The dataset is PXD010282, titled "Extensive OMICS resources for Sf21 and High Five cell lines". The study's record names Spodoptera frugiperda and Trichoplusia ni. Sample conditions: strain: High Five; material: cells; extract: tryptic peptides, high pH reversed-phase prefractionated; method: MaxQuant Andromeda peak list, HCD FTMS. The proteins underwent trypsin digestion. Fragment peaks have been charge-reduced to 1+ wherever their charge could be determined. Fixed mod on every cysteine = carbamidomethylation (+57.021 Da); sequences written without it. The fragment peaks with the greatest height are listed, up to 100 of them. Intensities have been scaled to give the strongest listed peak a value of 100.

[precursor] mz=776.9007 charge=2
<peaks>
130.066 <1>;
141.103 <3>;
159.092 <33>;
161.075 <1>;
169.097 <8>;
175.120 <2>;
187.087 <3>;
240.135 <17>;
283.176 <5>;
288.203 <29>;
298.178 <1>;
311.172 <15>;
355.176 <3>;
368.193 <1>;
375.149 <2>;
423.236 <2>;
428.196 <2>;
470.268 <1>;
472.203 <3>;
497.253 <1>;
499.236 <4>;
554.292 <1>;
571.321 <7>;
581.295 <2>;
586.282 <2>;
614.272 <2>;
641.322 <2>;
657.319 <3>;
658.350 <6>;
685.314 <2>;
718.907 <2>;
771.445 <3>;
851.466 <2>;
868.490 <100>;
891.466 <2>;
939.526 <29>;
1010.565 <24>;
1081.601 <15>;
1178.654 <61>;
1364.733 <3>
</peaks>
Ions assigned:
| m/z | ion |
|---|---|
| 175.120 | y1+ |
| 288.203 | y2+ |
| 571.321 | y5+ |
| 658.350 | y6+ |
| 868.490 | y8+ |
| 939.526 | y9+ |
| 470.268 | y9++ |
| 1010.565 | y10+ |
| 1081.601 | y11+ |
| 1178.654 | y12+ |
| 1364.733 | y13+ |
| 375.149 | b3+ |
| 472.203 | b4+ |
| 614.272 | b6+ |
| 685.314 | b7+ |
| 554.292 | y5-NH3+ |
| 641.322 | y6-NH3+ |
| 851.466 | y8-NH3+ |
| 161.075 | a2+ |
| 586.282 | a6+ |
| 657.319 | a7+ |
| 141.103 | int(PA-CO) |
| 169.097 | int(PA) |
| 240.135 | int(PAA) |
| 298.178 | int(PLS) |
| 311.172 | int(PAAA) |
| 355.176 | int(WPA) |
| 581.295 | int(PLSPAD) |
| 159.092 | imm W |
First choice: GMWPAAAPLSPADIR, 0.99
Modifications: none
Calculated monoisotopic mass: 1551.7868 Da
Precursor error: +0.0 ppm
Protein match: Nicastrin (LOC113492661, A0A7E5VCS3)
Taxon: Trichoplusia ni
Observed mass: 1551.787 Da